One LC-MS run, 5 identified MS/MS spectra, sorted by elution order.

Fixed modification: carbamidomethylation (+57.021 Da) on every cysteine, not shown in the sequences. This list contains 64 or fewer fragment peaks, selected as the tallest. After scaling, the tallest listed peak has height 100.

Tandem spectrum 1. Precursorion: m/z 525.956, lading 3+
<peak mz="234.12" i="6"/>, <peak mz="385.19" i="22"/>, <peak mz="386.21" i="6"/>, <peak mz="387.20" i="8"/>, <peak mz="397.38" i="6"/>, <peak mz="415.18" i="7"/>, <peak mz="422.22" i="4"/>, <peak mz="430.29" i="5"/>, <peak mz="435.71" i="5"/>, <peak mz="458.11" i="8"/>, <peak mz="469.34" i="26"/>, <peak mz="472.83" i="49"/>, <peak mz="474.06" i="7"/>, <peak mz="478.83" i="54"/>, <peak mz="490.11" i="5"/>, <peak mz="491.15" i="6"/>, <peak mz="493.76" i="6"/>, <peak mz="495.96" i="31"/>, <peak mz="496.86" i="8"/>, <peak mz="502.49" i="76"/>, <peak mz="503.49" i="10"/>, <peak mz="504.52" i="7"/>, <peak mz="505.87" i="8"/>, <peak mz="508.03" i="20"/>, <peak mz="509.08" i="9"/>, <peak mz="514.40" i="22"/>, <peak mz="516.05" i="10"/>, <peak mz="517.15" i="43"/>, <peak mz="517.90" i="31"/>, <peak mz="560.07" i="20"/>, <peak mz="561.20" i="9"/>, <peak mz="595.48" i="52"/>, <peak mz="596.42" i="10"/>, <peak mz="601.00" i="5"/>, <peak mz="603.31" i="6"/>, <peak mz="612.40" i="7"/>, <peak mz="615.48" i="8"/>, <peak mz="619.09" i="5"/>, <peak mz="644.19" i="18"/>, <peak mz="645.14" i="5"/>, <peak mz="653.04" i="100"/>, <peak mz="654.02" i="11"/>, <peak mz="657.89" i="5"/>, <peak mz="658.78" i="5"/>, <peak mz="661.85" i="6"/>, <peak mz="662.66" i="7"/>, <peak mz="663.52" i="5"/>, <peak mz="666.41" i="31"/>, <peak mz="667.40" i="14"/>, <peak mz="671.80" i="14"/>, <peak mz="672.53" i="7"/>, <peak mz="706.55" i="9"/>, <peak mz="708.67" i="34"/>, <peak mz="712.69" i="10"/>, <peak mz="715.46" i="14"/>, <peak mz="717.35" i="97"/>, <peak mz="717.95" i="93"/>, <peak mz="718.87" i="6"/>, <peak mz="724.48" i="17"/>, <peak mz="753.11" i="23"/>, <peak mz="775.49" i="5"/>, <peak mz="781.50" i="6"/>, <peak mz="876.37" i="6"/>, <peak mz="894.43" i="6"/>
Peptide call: AAEDAKSRGETLLSK 99%
Mods: none | Theoretical neutral mass: 1574.8264 Da
Identified fragments:
<peak mz="234.12" i="6"/> y2, <peak mz="385.19" i="22"/> ?, <peak mz="386.21" i="6"/> ?, <peak mz="387.20" i="8"/> b4, <peak mz="397.38" i="6"/> ?, <peak mz="415.18" i="7"/> b8^2+, <peak mz="422.22" i="4"/> ?, <peak mz="430.29" i="5"/> ?, <peak mz="435.71" i="5"/> ?, <peak mz="458.11" i="8"/> b5, <peak mz="469.34" i="26"/> ?, <peak mz="472.83" i="49"/> ?, <peak mz="474.06" i="7"/> ?, <peak mz="478.83" i="54"/> y13^3+, <peak mz="490.11" i="5"/> ?, <peak mz="491.15" i="6"/> ?, <peak mz="493.76" i="6"/> ?, <peak mz="495.96" i="31"/> y9^2+, <peak mz="496.86" i="8"/> ?, <peak mz="502.49" i="76"/> y14^3+, <peak mz="503.49" i="10"/> ?, <peak mz="504.52" i="7"/> ?, <peak mz="505.87" i="8"/> ?, <peak mz="508.03" i="20"/> ?, <peak mz="509.08" i="9"/> ?, <peak mz="514.40" i="22"/> ?, <peak mz="516.05" i="10"/> ?, <peak mz="517.15" i="43"/> ?, <peak mz="517.90" i="31"/> ?, <peak mz="560.07" i="20"/> y10^2+, <peak mz="561.20" i="9"/> ?, <peak mz="595.48" i="52"/> y11^2+, <peak mz="596.42" i="10"/> ?, <peak mz="601.00" i="5"/> ?, <peak mz="603.31" i="6"/> ?, <peak mz="612.40" i="7"/> ?, <peak mz="615.48" i="8"/> b12^2+, <peak mz="619.09" i="5"/> ?, <peak mz="644.19" i="18"/> ?, <peak mz="645.14" i="5"/> ?, <peak mz="653.04" i="100"/> y12^2+, <peak mz="654.02" i="11"/> ?, <peak mz="657.89" i="5"/> ?, <peak mz="658.78" i="5"/> ?, <peak mz="661.85" i="6"/> ?, <peak mz="662.66" i="7"/> ?, <peak mz="663.52" i="5"/> ?, <peak mz="666.41" i="31"/> ?, <peak mz="667.40" i="14"/> ?, <peak mz="671.80" i="14"/> b13^2+, <peak mz="672.53" i="7"/> ?, <peak mz="706.55" i="9"/> b14-18^2+, <peak mz="708.67" i="34"/> ?, <peak mz="712.69" i="10"/> ?, <peak mz="715.46" i="14"/> b14^2+, <peak mz="717.35" i="97"/> y13^2+, <peak mz="717.95" i="93"/> ?, <peak mz="718.87" i="6"/> ?, <peak mz="724.48" i="17"/> ?, <peak mz="753.11" i="23"/> y14^2+, <peak mz="775.49" i="5"/> ?, <peak mz="781.50" i="6"/> ?, <peak mz="876.37" i="6"/> ?, <peak mz="894.43" i="6"/> ?

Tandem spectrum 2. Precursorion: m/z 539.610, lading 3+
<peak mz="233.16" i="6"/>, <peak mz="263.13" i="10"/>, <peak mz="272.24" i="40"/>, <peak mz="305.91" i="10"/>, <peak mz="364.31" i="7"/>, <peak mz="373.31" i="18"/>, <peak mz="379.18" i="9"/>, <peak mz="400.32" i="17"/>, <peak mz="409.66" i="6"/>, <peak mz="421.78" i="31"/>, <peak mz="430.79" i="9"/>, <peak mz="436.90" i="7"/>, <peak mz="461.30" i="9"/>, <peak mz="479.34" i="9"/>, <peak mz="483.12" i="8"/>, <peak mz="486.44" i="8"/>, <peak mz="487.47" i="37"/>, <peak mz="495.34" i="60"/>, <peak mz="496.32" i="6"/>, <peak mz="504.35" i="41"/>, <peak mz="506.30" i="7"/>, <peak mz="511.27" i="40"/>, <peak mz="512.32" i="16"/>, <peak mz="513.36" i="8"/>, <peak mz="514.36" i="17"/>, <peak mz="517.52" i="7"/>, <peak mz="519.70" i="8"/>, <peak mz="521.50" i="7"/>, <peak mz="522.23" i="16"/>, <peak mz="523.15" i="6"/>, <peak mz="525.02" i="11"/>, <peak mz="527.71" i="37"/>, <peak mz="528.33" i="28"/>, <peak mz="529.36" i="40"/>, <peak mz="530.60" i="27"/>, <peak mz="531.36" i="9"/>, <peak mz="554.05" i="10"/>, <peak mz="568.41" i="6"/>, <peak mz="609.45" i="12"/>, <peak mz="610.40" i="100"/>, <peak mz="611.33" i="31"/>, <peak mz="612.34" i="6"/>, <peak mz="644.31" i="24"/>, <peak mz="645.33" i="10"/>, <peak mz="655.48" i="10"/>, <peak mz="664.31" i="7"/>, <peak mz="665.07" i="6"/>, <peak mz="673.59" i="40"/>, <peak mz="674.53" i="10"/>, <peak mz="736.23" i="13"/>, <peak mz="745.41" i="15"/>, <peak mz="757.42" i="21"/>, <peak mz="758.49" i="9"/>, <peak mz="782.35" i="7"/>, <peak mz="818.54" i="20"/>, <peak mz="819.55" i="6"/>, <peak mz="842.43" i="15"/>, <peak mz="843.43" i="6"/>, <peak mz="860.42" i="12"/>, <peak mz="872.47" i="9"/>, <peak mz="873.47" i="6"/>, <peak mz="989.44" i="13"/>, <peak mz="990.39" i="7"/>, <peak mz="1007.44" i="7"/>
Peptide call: KGDPIVFDTDEQPR 99%
Mods: none | Theoretical neutral mass: 1615.7842 Da
Identified fragments:
<peak mz="233.16" i="6"/> ?, <peak mz="263.13" i="10"/> ?, <peak mz="272.24" i="40"/> y2, <peak mz="305.91" i="10"/> b6^2+, <peak mz="364.31" i="7"/> ?, <peak mz="373.31" i="18"/> y6^2+, <peak mz="379.18" i="9"/> b7^2+, <peak mz="400.32" i="17"/> y3, <peak mz="409.66" i="6"/> ?, <peak mz="421.78" i="31"/> y7-18^2+, <peak mz="430.79" i="9"/> y7^2+, <peak mz="436.90" i="7"/> b8^2+, <peak mz="461.30" i="9"/> ?, <peak mz="479.34" i="9"/> ?, <peak mz="483.12" i="8"/> ?, <peak mz="486.44" i="8"/> ?, <peak mz="487.47" i="37"/> b9^2+, <peak mz="495.34" i="60"/> ?, <peak mz="496.32" i="6"/> ?, <peak mz="504.35" i="41"/> y8^2+, <peak mz="506.30" i="7"/> ?, <peak mz="511.27" i="40"/> b5, <peak mz="512.32" i="16"/> ?, <peak mz="513.36" i="8"/> ?, <peak mz="514.36" i="17"/> ?, <peak mz="517.52" i="7"/> ?, <peak mz="519.70" i="8"/> ?, <peak mz="521.50" i="7"/> ?, <peak mz="522.23" i="16"/> ?, <peak mz="523.15" i="6"/> ?, <peak mz="525.02" i="11"/> ?, <peak mz="527.71" i="37"/> ?, <peak mz="528.33" i="28"/> ?, <peak mz="529.36" i="40"/> y4, <peak mz="530.60" i="27"/> ?, <peak mz="531.36" i="9"/> ?, <peak mz="554.05" i="10"/> y9^2+, <peak mz="568.41" i="6"/> ?, <peak mz="609.45" i="12"/> b11^2+, <peak mz="610.40" i="100"/> b6 or y10^2+, <peak mz="611.33" i="31"/> ?, <peak mz="612.34" i="6"/> ?, <peak mz="644.31" i="24"/> y5, <peak mz="645.33" i="10"/> y5 isotope, <peak mz="655.48" i="10"/> ?, <peak mz="664.31" i="7"/> ?, <peak mz="665.07" i="6"/> ?, <peak mz="673.59" i="40"/> b12^2+, <peak mz="674.53" i="10"/> ?, <peak mz="736.23" i="13"/> ?, <peak mz="745.41" i="15"/> y6, <peak mz="757.42" i="21"/> b7, <peak mz="758.49" i="9"/> b7 isotope, <peak mz="782.35" i="7"/> ?, <peak mz="818.54" i="20"/> ?, <peak mz="819.55" i="6"/> ?, <peak mz="842.43" i="15"/> y7-18, <peak mz="843.43" i="6"/> ?, <peak mz="860.42" i="12"/> y7, <peak mz="872.47" i="9"/> b8, <peak mz="873.47" i="6"/> b8 isotope, <peak mz="989.44" i="13"/> y8-18, <peak mz="990.39" i="7"/> y8-18 isotope, <peak mz="1007.44" i="7"/> y8

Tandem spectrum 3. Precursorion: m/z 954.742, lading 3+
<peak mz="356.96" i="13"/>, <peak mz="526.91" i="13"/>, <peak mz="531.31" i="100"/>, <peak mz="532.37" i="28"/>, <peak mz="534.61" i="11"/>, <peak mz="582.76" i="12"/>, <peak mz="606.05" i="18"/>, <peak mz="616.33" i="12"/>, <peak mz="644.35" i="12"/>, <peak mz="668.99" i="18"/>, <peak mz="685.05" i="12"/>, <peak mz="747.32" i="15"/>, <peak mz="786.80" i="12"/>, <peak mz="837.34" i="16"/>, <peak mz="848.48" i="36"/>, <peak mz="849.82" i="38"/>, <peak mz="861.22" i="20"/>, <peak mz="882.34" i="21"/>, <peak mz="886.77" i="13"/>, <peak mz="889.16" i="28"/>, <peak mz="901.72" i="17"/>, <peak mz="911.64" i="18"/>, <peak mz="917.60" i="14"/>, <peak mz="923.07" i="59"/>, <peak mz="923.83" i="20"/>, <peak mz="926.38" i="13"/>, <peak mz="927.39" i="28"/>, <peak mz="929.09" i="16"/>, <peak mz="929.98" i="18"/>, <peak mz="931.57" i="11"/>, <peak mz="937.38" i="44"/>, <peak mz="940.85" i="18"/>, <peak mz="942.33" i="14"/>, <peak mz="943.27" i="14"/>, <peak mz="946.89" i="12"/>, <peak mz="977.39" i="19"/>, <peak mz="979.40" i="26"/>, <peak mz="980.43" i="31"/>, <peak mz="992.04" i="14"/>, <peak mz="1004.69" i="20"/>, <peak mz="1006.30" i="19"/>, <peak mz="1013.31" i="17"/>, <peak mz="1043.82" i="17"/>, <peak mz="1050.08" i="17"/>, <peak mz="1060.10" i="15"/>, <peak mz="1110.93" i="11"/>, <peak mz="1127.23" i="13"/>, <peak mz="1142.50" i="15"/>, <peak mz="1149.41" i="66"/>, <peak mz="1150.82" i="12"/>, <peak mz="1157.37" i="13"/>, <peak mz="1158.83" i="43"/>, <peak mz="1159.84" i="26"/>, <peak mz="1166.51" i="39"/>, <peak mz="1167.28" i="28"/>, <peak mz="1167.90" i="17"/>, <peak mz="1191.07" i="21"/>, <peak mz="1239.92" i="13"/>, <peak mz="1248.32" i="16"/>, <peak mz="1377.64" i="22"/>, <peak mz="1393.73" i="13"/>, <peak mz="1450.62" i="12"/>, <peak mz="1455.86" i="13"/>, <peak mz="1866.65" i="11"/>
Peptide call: RYGNDGYGENQNTGGNWMTSEPGSDR 90%
Mods: none | Theoretical neutral mass: 2861.1696 Da
Identified fragments:
<peak mz="356.96" i="13"/> ?, <peak mz="526.91" i="13"/> ?, <peak mz="531.31" i="100"/> y5, <peak mz="532.37" i="28"/> y5 isotope, <peak mz="534.61" i="11"/> ?, <peak mz="582.76" i="12"/> ?, <peak mz="606.05" i="18"/> ?, <peak mz="616.33" i="12"/> ?, <peak mz="644.35" i="12"/> ?, <peak mz="668.99" i="18"/> y12^2+, <peak mz="685.05" i="12"/> b12^2+, <peak mz="747.32" i="15"/> y7, <peak mz="786.80" i="12"/> ?, <peak mz="837.34" i="16"/> ?, <peak mz="848.48" i="36"/> y8, <peak mz="849.82" i="38"/> b16^2+, <peak mz="861.22" i="20"/> ?, <peak mz="882.34" i="21"/> ?, <peak mz="886.77" i="13"/> ?, <peak mz="889.16" i="28"/> ?, <peak mz="901.72" i="17"/> ?, <peak mz="911.64" i="18"/> ?, <peak mz="917.60" i="14"/> ?, <peak mz="923.07" i="59"/> ?, <peak mz="923.83" i="20"/> ?, <peak mz="926.38" i="13"/> y17^2+, <peak mz="927.39" i="28"/> ?, <peak mz="929.09" i="16"/> ?, <peak mz="929.98" i="18"/> ?, <peak mz="931.57" i="11"/> ?, <peak mz="937.38" i="44"/> ?, <peak mz="940.85" i="18"/> ?, <peak mz="942.33" i="14"/> b17^2+, <peak mz="943.27" i="14"/> ?, <peak mz="946.89" i="12"/> ?, <peak mz="977.39" i="19"/> ?, <peak mz="979.40" i="26"/> y9, <peak mz="980.43" i="31"/> ?, <peak mz="992.04" i="14"/> ?, <peak mz="1004.69" i="20"/> ?, <peak mz="1006.30" i="19"/> ?, <peak mz="1013.31" i="17"/> ?, <peak mz="1043.82" i="17"/> ?, <peak mz="1050.08" i="17"/> ?, <peak mz="1060.10" i="15"/> ?, <peak mz="1110.93" i="11"/> ?, <peak mz="1127.23" i="13"/> ?, <peak mz="1142.50" i="15"/> ?, <peak mz="1149.41" i="66"/> ?, <peak mz="1150.82" i="12"/> ?, <peak mz="1157.37" i="13"/> ?, <peak mz="1158.83" i="43"/> ?, <peak mz="1159.84" i="26"/> ?, <peak mz="1166.51" i="39"/> b21^2+, <peak mz="1167.28" i="28"/> ?, <peak mz="1167.90" i="17"/> ?, <peak mz="1191.07" i="21"/> ?, <peak mz="1239.92" i="13"/> ?, <peak mz="1248.32" i="16"/> ?, <peak mz="1377.64" i="22"/> ?, <peak mz="1393.73" i="13"/> y13, <peak mz="1450.62" i="12"/> ?, <peak mz="1455.86" i="13"/> ?, <peak mz="1866.65" i="11"/> ?

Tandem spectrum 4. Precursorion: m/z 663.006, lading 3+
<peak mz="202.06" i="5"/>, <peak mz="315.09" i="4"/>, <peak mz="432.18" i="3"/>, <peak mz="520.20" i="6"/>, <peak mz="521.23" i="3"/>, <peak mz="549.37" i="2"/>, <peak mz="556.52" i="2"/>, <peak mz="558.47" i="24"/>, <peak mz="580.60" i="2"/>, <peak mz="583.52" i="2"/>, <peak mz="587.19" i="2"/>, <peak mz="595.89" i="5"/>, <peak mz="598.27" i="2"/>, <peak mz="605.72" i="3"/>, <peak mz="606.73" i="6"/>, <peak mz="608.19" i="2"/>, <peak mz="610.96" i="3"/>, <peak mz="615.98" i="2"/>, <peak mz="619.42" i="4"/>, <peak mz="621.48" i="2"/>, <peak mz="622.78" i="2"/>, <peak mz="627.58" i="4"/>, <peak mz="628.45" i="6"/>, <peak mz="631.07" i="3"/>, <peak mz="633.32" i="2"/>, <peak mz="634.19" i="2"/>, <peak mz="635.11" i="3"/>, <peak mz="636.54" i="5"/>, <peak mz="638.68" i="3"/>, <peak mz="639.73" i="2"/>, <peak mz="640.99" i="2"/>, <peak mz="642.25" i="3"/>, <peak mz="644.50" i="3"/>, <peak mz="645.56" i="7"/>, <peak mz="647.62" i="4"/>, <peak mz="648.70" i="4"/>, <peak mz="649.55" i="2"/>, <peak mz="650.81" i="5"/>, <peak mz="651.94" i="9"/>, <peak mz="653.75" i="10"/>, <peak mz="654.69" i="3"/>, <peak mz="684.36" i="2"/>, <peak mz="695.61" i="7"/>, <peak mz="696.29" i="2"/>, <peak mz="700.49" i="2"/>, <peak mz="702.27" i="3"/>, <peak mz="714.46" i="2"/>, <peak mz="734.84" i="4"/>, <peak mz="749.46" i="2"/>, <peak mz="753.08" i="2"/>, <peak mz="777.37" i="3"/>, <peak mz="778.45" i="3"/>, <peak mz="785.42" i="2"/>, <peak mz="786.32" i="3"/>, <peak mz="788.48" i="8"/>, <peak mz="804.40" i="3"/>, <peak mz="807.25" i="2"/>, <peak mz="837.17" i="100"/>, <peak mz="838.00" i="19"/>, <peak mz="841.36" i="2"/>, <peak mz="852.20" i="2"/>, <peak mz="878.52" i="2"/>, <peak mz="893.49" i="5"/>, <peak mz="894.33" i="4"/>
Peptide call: SNIPADLRYTASHEWAR 99%
Mods: none | Theoretical neutral mass: 1985.9708 Da
Identified fragments:
<peak mz="202.06" i="5"/> b2, <peak mz="315.09" i="4"/> b3, <peak mz="432.18" i="3"/> y3, <peak mz="520.20" i="6"/> ?, <peak mz="521.23" i="3"/> ?, <peak mz="549.37" i="2"/> ?, <peak mz="556.52" i="2"/> ?, <peak mz="558.47" i="24"/> y14^3+, <peak mz="580.60" i="2"/> ?, <peak mz="583.52" i="2"/> ?, <peak mz="587.19" i="2"/> ?, <peak mz="595.89" i="5"/> ?, <peak mz="598.27" i="2"/> b6, <peak mz="605.72" i="3"/> ?, <peak mz="606.73" i="6"/> ?, <peak mz="608.19" i="2"/> ?, <peak mz="610.96" i="3"/> ?, <peak mz="615.98" i="2"/> ?, <peak mz="619.42" i="4"/> ?, <peak mz="621.48" i="2"/> ?, <peak mz="622.78" i="2"/> ?, <peak mz="627.58" i="4"/> ?, <peak mz="628.45" i="6"/> ?, <peak mz="631.07" i="3"/> ?, <peak mz="633.32" i="2"/> ?, <peak mz="634.19" i="2"/> ?, <peak mz="635.11" i="3"/> ?, <peak mz="636.54" i="5"/> ?, <peak mz="638.68" i="3"/> ?, <peak mz="639.73" i="2"/> ?, <peak mz="640.99" i="2"/> ?, <peak mz="642.25" i="3"/> ?, <peak mz="644.50" i="3"/> ?, <peak mz="645.56" i="7"/> ?, <peak mz="647.62" i="4"/> ?, <peak mz="648.70" i="4"/> ?, <peak mz="649.55" i="2"/> ?, <peak mz="650.81" i="5"/> ?, <peak mz="651.94" i="9"/> ?, <peak mz="653.75" i="10"/> ?, <peak mz="654.69" i="3"/> ?, <peak mz="684.36" i="2"/> ?, <peak mz="695.61" i="7"/> ?, <peak mz="696.29" i="2"/> ?, <peak mz="700.49" i="2"/> ?, <peak mz="702.27" i="3"/> ?, <peak mz="714.46" i="2"/> ?, <peak mz="734.84" i="4"/> ?, <peak mz="749.46" i="2"/> ?, <peak mz="753.08" i="2"/> ?, <peak mz="777.37" i="3"/> ?, <peak mz="778.45" i="3"/> ?, <peak mz="785.42" i="2"/> y6, <peak mz="786.32" i="3"/> ?, <peak mz="788.48" i="8"/> y13^2+, <peak mz="804.40" i="3"/> ?, <peak mz="807.25" i="2"/> ?, <peak mz="837.17" i="100"/> y14^2+, <peak mz="838.00" i="19"/> ?, <peak mz="841.36" i="2"/> ?, <peak mz="852.20" i="2"/> ?, <peak mz="878.52" i="2"/> ?, <peak mz="893.49" i="5"/> y15^2+, <peak mz="894.33" i="4"/> ?

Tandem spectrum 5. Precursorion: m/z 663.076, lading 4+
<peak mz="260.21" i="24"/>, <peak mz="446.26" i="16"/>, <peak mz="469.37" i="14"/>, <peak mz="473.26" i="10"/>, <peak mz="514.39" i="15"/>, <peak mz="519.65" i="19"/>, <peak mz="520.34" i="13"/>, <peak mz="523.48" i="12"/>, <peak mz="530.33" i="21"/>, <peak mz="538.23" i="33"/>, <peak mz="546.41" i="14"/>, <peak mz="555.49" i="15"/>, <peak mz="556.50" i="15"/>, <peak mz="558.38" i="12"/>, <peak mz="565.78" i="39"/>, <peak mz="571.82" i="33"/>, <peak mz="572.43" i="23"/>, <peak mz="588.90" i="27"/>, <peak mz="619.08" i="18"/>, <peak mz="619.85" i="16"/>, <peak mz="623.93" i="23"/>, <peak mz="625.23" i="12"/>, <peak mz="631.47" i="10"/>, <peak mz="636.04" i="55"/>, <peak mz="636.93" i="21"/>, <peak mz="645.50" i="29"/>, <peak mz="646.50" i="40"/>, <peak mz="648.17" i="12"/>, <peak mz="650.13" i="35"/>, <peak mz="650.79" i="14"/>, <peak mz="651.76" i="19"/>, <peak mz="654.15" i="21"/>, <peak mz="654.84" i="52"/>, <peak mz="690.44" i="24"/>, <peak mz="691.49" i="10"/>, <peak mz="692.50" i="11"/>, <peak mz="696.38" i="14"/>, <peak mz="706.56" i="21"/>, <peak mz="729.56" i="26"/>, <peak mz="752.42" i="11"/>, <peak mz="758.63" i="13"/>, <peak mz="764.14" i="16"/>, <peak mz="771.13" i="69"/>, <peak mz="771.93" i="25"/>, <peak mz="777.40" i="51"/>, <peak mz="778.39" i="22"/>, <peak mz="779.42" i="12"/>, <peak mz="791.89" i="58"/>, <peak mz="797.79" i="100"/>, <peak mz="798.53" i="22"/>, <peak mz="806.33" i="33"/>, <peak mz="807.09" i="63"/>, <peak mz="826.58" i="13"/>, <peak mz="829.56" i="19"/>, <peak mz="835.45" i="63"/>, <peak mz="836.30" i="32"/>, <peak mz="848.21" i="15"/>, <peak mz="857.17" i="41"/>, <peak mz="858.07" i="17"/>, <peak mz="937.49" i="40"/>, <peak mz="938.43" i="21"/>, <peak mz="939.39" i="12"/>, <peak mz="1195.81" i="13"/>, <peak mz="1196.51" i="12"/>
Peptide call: MKADIHPNYVEIEATCSCGNVIK 99%
Mods: only the fixed ones | Theoretical neutral mass: 2648.2397 Da
Identified fragments:
<peak mz="260.21" i="24"/> y2 or b2, <peak mz="446.26" i="16"/> b4, <peak mz="469.37" i="14"/> y8^2+, <peak mz="473.26" i="10"/> y4, <peak mz="514.39" i="15"/> ?, <peak mz="519.65" i="19"/> ?, <peak mz="520.34" i="13"/> ?, <peak mz="523.48" i="12"/> ?, <peak mz="530.33" i="21"/> y5, <peak mz="538.23" i="33"/> b14^3+, <peak mz="546.41" i="14"/> ?, <peak mz="555.49" i="15"/> y10^2+, <peak mz="556.50" i="15"/> ?, <peak mz="558.38" i="12"/> ?, <peak mz="565.78" i="39"/> ?, <peak mz="571.82" i="33"/> b15^3+, <peak mz="572.43" i="23"/> ?, <peak mz="588.90" i="27"/> ?, <peak mz="619.08" i="18"/> ?, <peak mz="619.85" i="16"/> ?, <peak mz="623.93" i="23"/> ?, <peak mz="625.23" i="12"/> ?, <peak mz="631.47" i="10"/> ?, <peak mz="636.04" i="55"/> ?, <peak mz="636.93" i="21"/> ?, <peak mz="645.50" i="29"/> ?, <peak mz="646.50" i="40"/> ?, <peak mz="648.17" i="12"/> ?, <peak mz="650.13" i="35"/> b11^2+, <peak mz="650.79" i="14"/> ?, <peak mz="651.76" i="19"/> ?, <peak mz="654.15" i="21"/> ?, <peak mz="654.84" i="52"/> ?, <peak mz="690.44" i="24"/> y6, <peak mz="691.49" i="10"/> y6 isotope, <peak mz="692.50" i="11"/> ?, <peak mz="696.38" i="14"/> b6, <peak mz="706.56" i="21"/> b12^2+, <peak mz="729.56" i="26"/> ?, <peak mz="752.42" i="11"/> ?, <peak mz="758.63" i="13"/> ?, <peak mz="764.14" i="16"/> ?, <peak mz="771.13" i="69"/> b13^2+, <peak mz="771.93" i="25"/> ?, <peak mz="777.40" i="51"/> y7, <peak mz="778.39" i="22"/> y7 isotope, <peak mz="779.42" i="12"/> ?, <peak mz="791.89" i="58"/> ?, <peak mz="797.79" i="100"/> ?, <peak mz="798.53" i="22"/> ?, <peak mz="806.33" i="33"/> b14^2+, <peak mz="807.09" i="63"/> ?, <peak mz="826.58" i="13"/> ?, <peak mz="829.56" i="19"/> ?, <peak mz="835.45" i="63"/> b22^3+, <peak mz="836.30" i="32"/> ?, <peak mz="848.21" i="15"/> b15-18^2+, <peak mz="857.17" i="41"/> b15^2+, <peak mz="858.07" i="17"/> ?, <peak mz="937.49" i="40"/> y8, <peak mz="938.43" i="21"/> y8 isotope, <peak mz="939.39" i="12"/> ?, <peak mz="1195.81" i="13"/> y21^2+ or b21^2+, <peak mz="1196.51" i="12"/> ?

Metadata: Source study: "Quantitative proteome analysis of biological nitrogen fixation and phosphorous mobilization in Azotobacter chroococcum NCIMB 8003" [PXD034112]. Label-free quantitative proteomics of the free-living diazotroph Azotobacter chroococcum grown under nitrogen-fixing (diazotrophic) and/or phosphorus-mobilizing conditions. Cells were sampled at matched growth and consumption rates to compare proteome changes between conditions. The dataset was later reanalysed to test how statistical methods affect functional enrichment. Recorded for this sample: organism: Azotobacter chroococcum; strain: NCIMB 8003; material: cells. Proteins were digested with trypsin. Note that the data were acquired on Orbitrap Fusion with CID fragmentation. Fragment tolerance: 0.5 m/z.